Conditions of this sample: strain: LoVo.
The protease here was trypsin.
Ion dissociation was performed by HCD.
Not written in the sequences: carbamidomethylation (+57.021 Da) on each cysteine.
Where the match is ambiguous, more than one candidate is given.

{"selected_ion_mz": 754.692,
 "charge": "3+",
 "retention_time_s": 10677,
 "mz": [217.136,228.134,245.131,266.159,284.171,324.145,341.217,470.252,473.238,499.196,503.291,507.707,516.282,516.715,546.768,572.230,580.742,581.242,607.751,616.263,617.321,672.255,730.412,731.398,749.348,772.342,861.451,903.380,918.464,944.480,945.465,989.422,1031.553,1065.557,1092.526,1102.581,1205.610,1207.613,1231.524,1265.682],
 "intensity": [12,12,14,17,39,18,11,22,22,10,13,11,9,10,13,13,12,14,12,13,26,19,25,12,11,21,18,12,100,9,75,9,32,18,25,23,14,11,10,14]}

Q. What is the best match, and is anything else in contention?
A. (+43.01)-EKHGYNMEQALGMLFWHK [0.99]

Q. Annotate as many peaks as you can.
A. y7+ 918.464 | y2+ 284.171 | y8+ 1031.553 | y4+ 617.321 | y5+ 730.412 | y9+ 1102.581 | y3+ 470.252 | b6+ 772.342 | y6+ 861.451 | int WH 324.145 | b9++ iso1 581.242 | int ML 245.131 | b9-NH3++ 572.230 | b10++ 616.263 | b7+ 903.380 | b10-NH3++ 607.751 | b9++ 580.742 | int ML-CO 217.136 | b8-H2O++ 507.707 | b10+ 1231.524 | b8++ 516.715 | y8++ 516.282

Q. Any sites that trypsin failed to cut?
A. Yes, 1: after K2.

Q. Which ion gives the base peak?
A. That peak, m/z 918.464, is y7+: the last 7 residues (GMLFWHK), charge 1+.

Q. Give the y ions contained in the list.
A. y2, y3, y4, y5, y6, y7, y8 and y9.

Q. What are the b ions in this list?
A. b6, b7, b8, b9 and b10.